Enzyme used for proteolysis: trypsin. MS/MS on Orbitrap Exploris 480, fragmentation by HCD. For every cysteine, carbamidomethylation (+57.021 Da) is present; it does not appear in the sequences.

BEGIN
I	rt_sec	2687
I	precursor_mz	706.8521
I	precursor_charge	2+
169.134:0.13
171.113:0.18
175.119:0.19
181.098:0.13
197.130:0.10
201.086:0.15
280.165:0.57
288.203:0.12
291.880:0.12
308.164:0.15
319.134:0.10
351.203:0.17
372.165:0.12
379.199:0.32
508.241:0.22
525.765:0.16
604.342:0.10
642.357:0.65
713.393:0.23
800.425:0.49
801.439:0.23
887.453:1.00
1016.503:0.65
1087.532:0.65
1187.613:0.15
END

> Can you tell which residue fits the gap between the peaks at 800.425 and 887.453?
The gap is 87.028, which matches serine (S), residue mass 87.032.

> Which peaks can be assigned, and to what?
y1 at 175.119 | y2 at 288.203 | y5 at 642.357 | y6 at 713.393 | y7 at 800.425 | y8 at 887.453 | y9 at 1016.503 | y10 at 1087.532 | b3-H2O at 308.164 | b4-H2O at 379.199 | b5-H2O at 508.241 | int(PV-CO) at 169.134 | int(VA) at 171.113 | int(PV) at 197.130 | int(AE) at 201.086

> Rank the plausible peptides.
EPVAESSAPQEIR (very high)

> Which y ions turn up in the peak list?
y1, y2, y5, y6, y7, y8, y9 and y10.

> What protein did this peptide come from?
Uncharacterized protein (BV898_01301, A0A1W0XB17, Hypsibius exemplaris), residues 249 to 261.

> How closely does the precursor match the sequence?
The theoretical m/z is 706.8544, which gives an error of -3.3 ppm.

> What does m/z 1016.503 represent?
The ion observed at m/z 1016.503 is y9. It represents the last 9 residues (ESSAPQEIR), charge 1+.